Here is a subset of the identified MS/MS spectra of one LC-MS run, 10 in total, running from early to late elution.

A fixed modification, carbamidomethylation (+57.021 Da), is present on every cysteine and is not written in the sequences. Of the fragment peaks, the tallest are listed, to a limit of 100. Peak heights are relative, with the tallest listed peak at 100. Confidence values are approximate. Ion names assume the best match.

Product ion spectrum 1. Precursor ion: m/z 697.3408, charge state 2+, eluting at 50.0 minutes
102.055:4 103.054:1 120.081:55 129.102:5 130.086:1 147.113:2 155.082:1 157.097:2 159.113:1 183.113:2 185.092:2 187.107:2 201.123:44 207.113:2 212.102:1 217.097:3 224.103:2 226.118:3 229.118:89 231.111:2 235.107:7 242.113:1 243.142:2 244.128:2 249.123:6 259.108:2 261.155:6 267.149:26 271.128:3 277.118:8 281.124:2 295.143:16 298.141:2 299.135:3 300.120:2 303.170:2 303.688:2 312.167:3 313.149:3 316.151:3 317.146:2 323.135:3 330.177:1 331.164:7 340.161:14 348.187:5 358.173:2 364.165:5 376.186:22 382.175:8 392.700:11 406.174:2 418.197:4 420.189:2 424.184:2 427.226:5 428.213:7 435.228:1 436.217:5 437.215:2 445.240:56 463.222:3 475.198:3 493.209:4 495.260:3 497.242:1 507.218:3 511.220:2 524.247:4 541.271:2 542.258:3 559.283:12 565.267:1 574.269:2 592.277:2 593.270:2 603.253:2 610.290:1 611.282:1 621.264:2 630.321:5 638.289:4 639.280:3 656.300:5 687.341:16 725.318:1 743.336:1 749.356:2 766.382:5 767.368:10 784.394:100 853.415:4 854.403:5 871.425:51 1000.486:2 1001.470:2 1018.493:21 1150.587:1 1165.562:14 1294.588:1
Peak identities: 147.113: y1 +K, 261.155: y2 +N, 348.187: y3 +S, 445.240: y4 +P, 559.283: y5 +N, 630.321: y6 +A, 687.341: y7 +G, 784.394: y8 +P, 392.700: y8^2, 871.425: y9 +S, 436.217: y9^2, 1018.493: y10 +F, 1165.562: y11 +F, 229.118: b2 +VE, 376.186: b3 +F, 610.290: b5 +FS, 129.102: y1-H2O, 130.086: y1-NH3, 244.128: y2-NH3, 330.177: y3-H2O, 331.164: y3-NH3, 427.226: y4-H2O, 428.213: y4-NH3, 541.271: y5-H2O, 542.258: y5-NH3, 766.382: y8-H2O, 767.368: y8-NH3, 853.415: y9-H2O, 854.403: y9-NH3, 1000.486: y10-H2O, 1001.470: y10-NH3, 358.173: b3-H2O, 592.277: b5-H2O, 201.123: a2, 155.082: PG internal, 157.097: SP-CO internal, 185.092: SP internal, 207.113: FS-CO internal, 212.102: NP internal, 217.097: FS-H2O internal, 224.103: SPG-H2O internal, 226.118: PGA internal, 235.107: FS internal, 242.113: SPG internal, 249.123: EF-CO internal, 259.108: EF-H2O internal, 267.149: FF-CO internal, 277.118: EF internal, 281.124: NPS-H2O internal, 295.143: FF internal, 299.135: NPS internal, 313.149: SPGA internal, 340.161: PGAN internal, 364.165: FFS-H2O internal, 382.175: FFS internal, 406.174: EFF-H2O internal, 424.184: EFF internal, 437.215: PGANP internal, 511.220: EFFS internal, 524.247: PGANPS internal, 102.055: E immonium, 120.081: F immonium
Ranking:
#1 VEFFSPGANPSNK: 99%

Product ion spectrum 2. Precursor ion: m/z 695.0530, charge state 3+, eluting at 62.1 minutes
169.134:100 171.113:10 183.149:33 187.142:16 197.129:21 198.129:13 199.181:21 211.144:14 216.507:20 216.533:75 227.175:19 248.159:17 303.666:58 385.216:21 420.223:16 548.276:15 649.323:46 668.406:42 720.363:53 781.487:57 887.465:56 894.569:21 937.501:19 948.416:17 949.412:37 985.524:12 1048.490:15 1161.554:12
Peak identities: 248.159: y2 +TK, 385.216: y3 +H, 668.406: y6 +GII, 781.487: y7 +I, 894.569: y8 +I, 887.465: y15^2, 985.524: y17^2 +PV, 211.144: b2 +IP, 183.149: a2
Ranking:
#1 IPVYDDDKDKIIGIIHTK: 90%

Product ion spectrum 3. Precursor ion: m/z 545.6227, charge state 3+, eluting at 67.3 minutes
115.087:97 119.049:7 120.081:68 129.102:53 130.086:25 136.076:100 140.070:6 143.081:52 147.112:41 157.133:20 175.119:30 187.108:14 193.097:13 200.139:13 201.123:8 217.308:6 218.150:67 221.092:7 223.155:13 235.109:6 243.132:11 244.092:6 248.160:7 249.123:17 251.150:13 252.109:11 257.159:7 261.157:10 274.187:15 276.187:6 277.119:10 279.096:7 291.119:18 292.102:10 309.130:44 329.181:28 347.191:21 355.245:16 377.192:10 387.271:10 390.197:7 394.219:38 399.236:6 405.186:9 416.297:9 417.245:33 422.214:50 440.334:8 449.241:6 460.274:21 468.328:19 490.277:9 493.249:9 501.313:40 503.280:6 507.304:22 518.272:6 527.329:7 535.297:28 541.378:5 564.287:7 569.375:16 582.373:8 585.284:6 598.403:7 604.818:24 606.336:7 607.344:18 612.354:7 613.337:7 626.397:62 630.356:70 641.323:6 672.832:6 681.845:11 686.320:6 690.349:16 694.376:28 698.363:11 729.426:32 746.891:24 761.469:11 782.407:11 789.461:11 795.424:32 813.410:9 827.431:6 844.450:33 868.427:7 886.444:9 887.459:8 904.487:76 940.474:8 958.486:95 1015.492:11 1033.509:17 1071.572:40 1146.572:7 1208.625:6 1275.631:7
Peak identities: 147.112: y1 +K, 218.150: y2 +A, 347.191: y3 +E, 460.274: y4 +L, 607.344: y5 +F, 694.376: y6 +S, 795.424: y7 +T, 958.486: y8 +Y, 1071.572: y9 +I, 1208.625: y10 +H, 604.818: y10^2, 690.349: y12^2 +GN, 746.891: y13^2 +L, 782.407: y14^2 +A, 143.081: b2 +AA, 564.287: b6, 129.102: y1-H2O, 130.086: y1-NH3, 200.139: y2-H2O, 201.123: y2-NH3, 329.181: y3-H2O, 940.474: y8-H2O, 115.087: a2, 223.155: HI-CO internal, 235.109: SF internal, 243.132: LE internal, 251.150: HI internal, 252.109: NH internal, 309.130: GNH internal, 422.214: LGNH internal, 449.241: TSFL internal, 120.081: F immonium, 136.076: Y immonium
Ranking:
#1 AALGNHIYTSFLEAK: 99%
Apparently also in the isolation window: RVVLTGYDVENIVR/3 at m/z 544.97, with 175.119: y1, 274.187: y2, 355.245: b3, 387.271: y3, 468.328: b4, 501.313: y4, 569.375: b5, 626.397: b6, 630.356: y5, 729.426: y6, 789.461: b7, 844.450: y7, 904.487: b8

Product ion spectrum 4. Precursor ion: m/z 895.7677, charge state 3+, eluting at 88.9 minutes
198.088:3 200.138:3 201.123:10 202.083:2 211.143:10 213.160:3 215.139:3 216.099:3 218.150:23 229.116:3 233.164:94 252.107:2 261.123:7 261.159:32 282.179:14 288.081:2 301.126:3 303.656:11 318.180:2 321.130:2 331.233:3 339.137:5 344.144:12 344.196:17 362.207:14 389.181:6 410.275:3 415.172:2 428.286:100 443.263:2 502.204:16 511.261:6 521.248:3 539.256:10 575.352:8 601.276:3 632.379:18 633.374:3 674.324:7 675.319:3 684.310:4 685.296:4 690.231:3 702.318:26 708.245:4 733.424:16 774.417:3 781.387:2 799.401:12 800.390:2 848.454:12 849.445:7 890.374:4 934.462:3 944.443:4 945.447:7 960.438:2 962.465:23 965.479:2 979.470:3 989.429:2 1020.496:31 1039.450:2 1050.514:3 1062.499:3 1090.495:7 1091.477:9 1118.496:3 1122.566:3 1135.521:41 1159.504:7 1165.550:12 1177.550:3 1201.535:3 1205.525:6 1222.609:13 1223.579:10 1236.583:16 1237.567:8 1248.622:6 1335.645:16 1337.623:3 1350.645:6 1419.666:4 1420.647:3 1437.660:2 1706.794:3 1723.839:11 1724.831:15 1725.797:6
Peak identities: 218.150: y2 +AK, 331.233: y3 +L, 428.286: y4 +P, 575.352: y5 +F, 632.379: y6 +G, 733.424: y7 +T, 848.454: y8 +D, 1020.496: y10 +GD, 1135.521: y11 +D, 1248.622: y12 +L, 1335.645: y13 +S, 1723.839: y16 +PYQ, 261.159: b2 +FI, 362.207: b3 +T, 799.401: b7, 962.465: b8 +Y, 1222.609: b10 +PY, 1350.645: b11 +Q, 1437.660: b12 +S, 200.138: y2-H2O, 201.123: y2-NH3, 410.275: y4-H2O, 1118.496: y11-NH3, 1706.794: y16-NH3, 344.196: b3-H2O, 443.263: b4-H2O, 781.387: b7-H2O, 945.447: b8-NH3, 1419.666: b12-H2O, 1420.647: b12-NH3, 233.164: a2, 198.088: QS-H2O internal, 202.083: SN internal, 211.143: PL internal, 215.139: IT internal, 216.099: QS internal, 229.116: LD internal, 252.107: NH internal, 261.123: YP internal, 282.179: PLA internal, 288.081: DGD internal, 389.181: PYQ internal, 415.172: NHY internal, 502.204: SNHY internal, 1724.831: y16 M+1
Ranking:
#1 FITVSNHYPYQSLDGDDTGFPLAK: 99%

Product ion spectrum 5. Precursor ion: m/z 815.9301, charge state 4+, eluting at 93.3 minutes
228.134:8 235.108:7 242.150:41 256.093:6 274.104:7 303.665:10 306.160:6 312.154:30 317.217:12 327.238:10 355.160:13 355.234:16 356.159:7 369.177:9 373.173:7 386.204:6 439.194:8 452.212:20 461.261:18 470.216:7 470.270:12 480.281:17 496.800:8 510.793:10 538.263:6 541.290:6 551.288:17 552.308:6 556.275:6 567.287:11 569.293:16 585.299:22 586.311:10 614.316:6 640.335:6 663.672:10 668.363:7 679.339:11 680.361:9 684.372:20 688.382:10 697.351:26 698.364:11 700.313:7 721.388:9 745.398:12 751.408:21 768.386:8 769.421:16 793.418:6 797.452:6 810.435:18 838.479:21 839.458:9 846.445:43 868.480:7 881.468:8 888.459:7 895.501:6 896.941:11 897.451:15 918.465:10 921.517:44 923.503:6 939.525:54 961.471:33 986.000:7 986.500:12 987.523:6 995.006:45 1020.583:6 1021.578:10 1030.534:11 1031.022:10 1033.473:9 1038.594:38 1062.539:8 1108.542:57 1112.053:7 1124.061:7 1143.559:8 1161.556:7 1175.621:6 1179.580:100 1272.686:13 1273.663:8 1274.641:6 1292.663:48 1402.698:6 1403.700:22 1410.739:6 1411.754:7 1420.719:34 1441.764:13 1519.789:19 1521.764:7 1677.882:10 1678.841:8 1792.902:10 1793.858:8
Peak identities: 317.217: y3 +GIK, 480.281: y4 +Y, 688.382: y6 +HA, 745.398: y7 +G, 846.445: y8 +T, 961.471: y9 +D, 1108.542: y10 +F, 1179.580: y11 +A, 1292.663: y12 +I, 1420.719: y13 +Q, 1519.789: y14 +V, 1792.902: y17 +DGT, 896.941: y17^2, 995.006: y19^2 +PV, 663.672: y19^3, 1030.534: y20^2 +A, 1112.053: y21^2 +Y, 242.150: b3 +GIA, 355.234: b4 +I, 838.479: b9, 939.525: b10 +T, 470.270: b10^2, 1038.594: b11 +V, 1272.686: b13 +YA, 1161.556: y11-H2O, 1274.641: y12-H2O, 1402.698: y13-H2O, 1403.700: y13-NH3, 986.000: y19-H2O^2, 986.500: y19-NH3^2, 921.517: b10-H2O, 461.261: b10-H2O^2, 1020.583: b11-H2O, 510.793: b11-H2O^2, 327.238: a4, 228.134: VQ internal, 235.108: YA internal, 256.093: DGT-H2O internal, 274.104: DGT internal, 312.154: PVD internal, 356.159: PSGN internal, 369.177: PVDG internal, 373.173: VDGT internal, 386.204: GTVQ internal, 556.275: PSGNTV internal, 569.293: PVDGTV internal
Ranking:
#1 GIAIKPSGNTVYAPVDGTVQIAFDTGHAYGIK: 99%

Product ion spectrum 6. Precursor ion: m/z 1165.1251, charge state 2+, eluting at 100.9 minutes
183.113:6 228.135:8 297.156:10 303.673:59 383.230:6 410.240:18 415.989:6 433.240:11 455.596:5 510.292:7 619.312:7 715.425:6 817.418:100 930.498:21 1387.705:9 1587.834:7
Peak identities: 433.240: y4, 619.312: y5 +W, 817.418: y7 +PT, 930.498: y8 +L, 1387.705: y12, 1587.834: y14 +TV, 228.135: b2 +QV, 297.156: b3-H2O, 410.240: b4-H2O, 510.292: b5-NH3
Ranking:
#1 QVSLVNTTVNTELLPTWTNAK: 90%

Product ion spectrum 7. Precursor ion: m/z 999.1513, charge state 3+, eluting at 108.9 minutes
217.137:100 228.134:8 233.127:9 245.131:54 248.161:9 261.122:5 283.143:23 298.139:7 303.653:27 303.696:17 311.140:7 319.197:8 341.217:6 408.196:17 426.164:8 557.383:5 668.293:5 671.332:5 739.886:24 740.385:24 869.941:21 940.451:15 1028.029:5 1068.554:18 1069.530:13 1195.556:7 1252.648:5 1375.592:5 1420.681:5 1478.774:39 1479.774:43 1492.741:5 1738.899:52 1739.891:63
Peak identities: 248.161: y2 +TK, 319.197: y3 +A, 940.451: y8, 1068.554: y9 +K, 1478.774: y13, 739.886: y13^2, 1738.899: y15 +PY, 869.941: y15^2, 245.131: b2 +MI, 408.196: b3 +Y, 217.137: a2, 233.127: PY-CO internal, 261.122: PY internal, 283.143: YF-CO internal, 298.139: PEA internal, 311.140: YF internal, 426.164: YFD internal, 740.385: y13^2 M+1, 1479.774: y13 M+1, 1739.891: y15 M+1
Ranking:
#1 MIYFDNSATTLPYPEAIKTYEEVATK: 90%

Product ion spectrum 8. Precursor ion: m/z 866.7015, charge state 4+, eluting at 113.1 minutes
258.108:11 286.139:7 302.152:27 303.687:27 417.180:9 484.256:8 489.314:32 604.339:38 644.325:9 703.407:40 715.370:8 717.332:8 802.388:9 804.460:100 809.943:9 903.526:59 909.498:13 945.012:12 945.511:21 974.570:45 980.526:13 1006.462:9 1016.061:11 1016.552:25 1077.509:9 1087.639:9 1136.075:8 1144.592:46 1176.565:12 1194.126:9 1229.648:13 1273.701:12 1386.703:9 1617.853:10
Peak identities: 489.314: y4, 604.339: y5 +D, 703.407: y6 +V, 804.460: y7 +T, 903.526: y8 +V, 974.570: y9 +A, 1087.639: y10 +L, 1273.701: y12 +DA, 1617.853: y15 +SKE, 909.498: y17^2 +SI, 945.012: y18^2 +A, 980.526: y19^2 +A, 1016.061: y20^2 +A, 1144.592: y22^2 +QE, 1194.126: y23^2 +V, 1229.648: y24^2 +A, 302.152: b3 +IGM, 1006.462: b9, 1077.509: b10 +A, 1176.565: b11 +V, 1136.075: y22-NH3^2, 258.108: QE internal, 417.180: GMLD internal, 945.511: y18^2 M+1
Ranking:
#1 IGMLDYNAQAVQEAAASISKEDALAVTVDVSKR: 99%

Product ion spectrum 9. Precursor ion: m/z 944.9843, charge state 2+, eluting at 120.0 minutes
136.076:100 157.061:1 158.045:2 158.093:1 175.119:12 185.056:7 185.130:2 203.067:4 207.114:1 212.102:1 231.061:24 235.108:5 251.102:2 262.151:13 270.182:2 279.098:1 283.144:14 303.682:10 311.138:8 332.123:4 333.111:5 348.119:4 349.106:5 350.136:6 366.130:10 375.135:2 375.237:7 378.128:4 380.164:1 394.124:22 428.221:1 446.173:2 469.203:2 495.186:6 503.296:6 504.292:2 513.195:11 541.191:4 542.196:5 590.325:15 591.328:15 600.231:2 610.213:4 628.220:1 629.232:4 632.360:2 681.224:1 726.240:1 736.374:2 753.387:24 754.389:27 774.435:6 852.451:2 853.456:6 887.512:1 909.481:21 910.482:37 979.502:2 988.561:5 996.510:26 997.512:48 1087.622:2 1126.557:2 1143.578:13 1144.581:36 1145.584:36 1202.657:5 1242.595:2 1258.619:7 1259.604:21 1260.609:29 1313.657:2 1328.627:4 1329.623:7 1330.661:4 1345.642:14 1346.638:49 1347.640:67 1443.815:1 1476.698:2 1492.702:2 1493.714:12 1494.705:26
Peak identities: 632.360: y6, 774.435: y8 +AA, 887.512: y9 +I, 988.561: y10 +T, 1087.622: y11 +V, 1202.657: y12 +D, 1443.815: y14 +LQ, 909.481: y18^2, 375.135: b4, 446.173: b5 +A
Ranking:
#1 AGMDALQDVTIAASELGVK: 90%

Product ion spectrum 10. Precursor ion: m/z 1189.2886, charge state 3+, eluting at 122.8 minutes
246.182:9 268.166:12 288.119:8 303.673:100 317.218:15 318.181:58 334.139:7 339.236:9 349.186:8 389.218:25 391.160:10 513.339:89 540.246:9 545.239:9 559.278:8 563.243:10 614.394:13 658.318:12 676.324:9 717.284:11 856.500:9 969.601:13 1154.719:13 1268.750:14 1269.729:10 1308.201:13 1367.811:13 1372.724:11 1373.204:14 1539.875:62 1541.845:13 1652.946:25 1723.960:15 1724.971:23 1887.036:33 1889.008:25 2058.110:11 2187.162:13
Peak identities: 246.182: y2 +VK, 317.218: y3 +A, 513.339: y5 +PV, 614.394: y6 +T, 856.500: y8 +EL, 969.601: y9 +L, 1154.719: y11 +GK, 1268.750: y12 +N, 1367.811: y13 +V, 1539.875: y15 +GD, 1652.946: y16 +L, 1887.036: y18 +YA, 318.181: b3 +GFI, 389.218: b4 +A, 676.324: b7 +TDA, 658.318: b7-H2O, 268.166: PVA internal, 288.119: ATD internal, 334.139: DAF internal, 391.160: FEN internal
Ranking:
#1 GFIATDAFENTNVEGLYALGDVNGKLELTPVAVK: 90%

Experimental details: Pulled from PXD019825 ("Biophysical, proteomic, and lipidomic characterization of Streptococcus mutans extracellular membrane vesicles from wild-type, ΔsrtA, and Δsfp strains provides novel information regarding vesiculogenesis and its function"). Taxonomy: Streptococcus mutans serotype C. Sample conditions: material: cytoplasmic membrane; medium: Terleckyj defined medium; genotype: wild type. Enzymatic digestion was performed using trypsin. The instrument in this experiment was Q Exactive HF.